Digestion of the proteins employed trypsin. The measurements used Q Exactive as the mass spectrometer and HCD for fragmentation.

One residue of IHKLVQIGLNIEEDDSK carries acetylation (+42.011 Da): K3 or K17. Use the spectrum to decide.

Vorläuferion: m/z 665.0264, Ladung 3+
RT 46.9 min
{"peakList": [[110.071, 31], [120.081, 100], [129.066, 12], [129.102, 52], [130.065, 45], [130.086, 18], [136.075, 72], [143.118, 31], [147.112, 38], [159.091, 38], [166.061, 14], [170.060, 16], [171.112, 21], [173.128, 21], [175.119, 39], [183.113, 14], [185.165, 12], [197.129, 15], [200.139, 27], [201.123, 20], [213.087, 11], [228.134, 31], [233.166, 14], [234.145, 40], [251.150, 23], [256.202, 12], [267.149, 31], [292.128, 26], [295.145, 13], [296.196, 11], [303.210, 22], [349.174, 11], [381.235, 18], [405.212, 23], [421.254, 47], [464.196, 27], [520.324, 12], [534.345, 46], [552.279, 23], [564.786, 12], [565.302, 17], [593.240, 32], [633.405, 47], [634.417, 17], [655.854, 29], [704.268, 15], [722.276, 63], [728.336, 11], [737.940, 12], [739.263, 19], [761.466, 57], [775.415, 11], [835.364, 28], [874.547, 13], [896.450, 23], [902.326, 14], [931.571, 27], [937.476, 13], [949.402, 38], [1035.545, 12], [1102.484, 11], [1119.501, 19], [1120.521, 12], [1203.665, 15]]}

When tested against b5 at 633.405, y6 at 722.276 and b6 at 761.466, the placement at K3 holds and the placement at K17 does not. The modification is assigned to K3: IHK(ac)LVQIGLNIEEDDSK.

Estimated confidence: very likely
Marked peaks: Imm-H (110.07), y1-H2O (129.10), y1-NH3 (130.09), Imm-K(ac) (143.12), y1 (147.11), y2 (234.15), b2 (251.15), y3 (349.17), b6++ (381.24), b3 (421.25), y4 (464.20), internal HK(ac)LV (520.32), b4 (534.35), y5 (593.24), b5 (633.41), y6-H2O (704.27), y6 (722.28), b6 (761.47), y7 (835.36), b7 (874.55), b8 (931.57), y8 (949.40), y10-NH3 (1102.48), y10 (1119.50)